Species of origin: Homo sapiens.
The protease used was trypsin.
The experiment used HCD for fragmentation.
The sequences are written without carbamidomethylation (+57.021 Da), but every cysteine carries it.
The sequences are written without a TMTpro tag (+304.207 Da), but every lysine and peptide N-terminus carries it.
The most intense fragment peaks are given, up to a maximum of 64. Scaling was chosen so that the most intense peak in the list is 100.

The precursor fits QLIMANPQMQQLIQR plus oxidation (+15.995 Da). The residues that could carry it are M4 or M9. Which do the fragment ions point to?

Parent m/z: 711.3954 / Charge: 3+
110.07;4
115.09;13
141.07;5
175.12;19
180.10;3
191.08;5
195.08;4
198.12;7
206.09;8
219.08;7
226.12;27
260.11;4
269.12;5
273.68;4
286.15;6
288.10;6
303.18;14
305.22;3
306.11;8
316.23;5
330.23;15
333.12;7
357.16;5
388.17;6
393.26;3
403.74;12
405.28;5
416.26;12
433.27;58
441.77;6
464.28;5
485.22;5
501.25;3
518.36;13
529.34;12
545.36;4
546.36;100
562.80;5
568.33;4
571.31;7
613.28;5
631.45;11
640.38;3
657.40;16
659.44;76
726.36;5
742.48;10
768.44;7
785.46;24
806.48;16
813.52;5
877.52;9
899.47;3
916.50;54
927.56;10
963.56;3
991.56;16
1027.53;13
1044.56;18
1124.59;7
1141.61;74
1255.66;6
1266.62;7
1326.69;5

Evidence: y(7) at 916.50, y(8) at 1044.56 and y(9) at 1141.61. Fits M4. Does not fit M9. site: M4 | peptide: QLIM(ox)ANPQMQQLIQR.

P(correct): 99%
Fragment ions: [(175.12, "y(1)"), (191.08, "int(M(ox)A-CO)"), (198.12, "int(PQ-CO)"), (219.08, "int(M(ox)A)"), (226.12, "int(PQ)"), (260.11, "int(QM)"), (286.15, "y(2)-NH3"), (303.18, "y(2)"), (305.22, "cleaved tag"), (333.12, "int(M(ox)AN)"), (357.16, "int(PQM)"), (388.17, "int(QMQ)"), (405.28, "a(1)"), (416.26, "y(3)"), (433.27, "b(1)"), (485.22, "int(PQMQ)"), (501.25, "int(MQQL)"), (518.36, "a(2)"), (529.34, "y(4)"), (546.36, "b(2)"), (562.80, "y(9)-NH3^2"), (571.31, "y(9)^2"), (613.28, "int(PQMQQ)"), (631.45, "a(3)"), (640.38, "y(5)-NH3"), (657.40, "y(5)"), (659.44, "b(3)"), (726.36, "int(PQMQQL)"), (742.48, "b(4)-CH4SO"), (768.44, "y(6)-NH3"), (785.46, "y(6)"), (806.48, "b(4)"), (813.52, "b(5)-CH4SO"), (877.52, "b(5)"), (899.47, "y(7)-NH3"), (916.50, "y(7)"), (927.56, "b(6)-CH4SO"), (963.56, "a(6)"), (991.56, "b(6)"), (1027.53, "y(8)-NH3"), (1044.56, "y(8)"), (1124.59, "y(9)-NH3"), (1141.61, "y(9)"), (1255.66, "y(10)"), (1326.69, "y(11)")]